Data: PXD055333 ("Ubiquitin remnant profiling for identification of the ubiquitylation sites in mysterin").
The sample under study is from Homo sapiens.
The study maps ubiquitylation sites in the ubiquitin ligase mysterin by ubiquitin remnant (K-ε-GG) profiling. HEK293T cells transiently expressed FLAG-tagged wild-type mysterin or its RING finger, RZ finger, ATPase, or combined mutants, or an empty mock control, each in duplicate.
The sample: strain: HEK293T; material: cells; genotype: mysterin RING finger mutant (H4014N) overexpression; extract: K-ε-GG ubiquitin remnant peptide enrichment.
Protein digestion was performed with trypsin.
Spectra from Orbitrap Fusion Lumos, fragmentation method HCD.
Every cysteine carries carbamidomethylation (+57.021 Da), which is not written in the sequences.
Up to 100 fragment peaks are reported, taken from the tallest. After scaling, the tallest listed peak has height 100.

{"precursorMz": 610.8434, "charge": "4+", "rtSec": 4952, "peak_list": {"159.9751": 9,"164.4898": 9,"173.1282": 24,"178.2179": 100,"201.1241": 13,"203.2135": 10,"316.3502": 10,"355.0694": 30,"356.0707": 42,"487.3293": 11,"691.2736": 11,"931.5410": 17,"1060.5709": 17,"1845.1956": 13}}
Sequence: LSDVLKPLTDAQVEAMK[GG]LGAVK
ID confidence: 60%
Neutral mass: 2439.344 Da
Annotation:
173.1282	a2
201.1241	b2
487.3293	y5
931.5410	y8
1060.5709	y9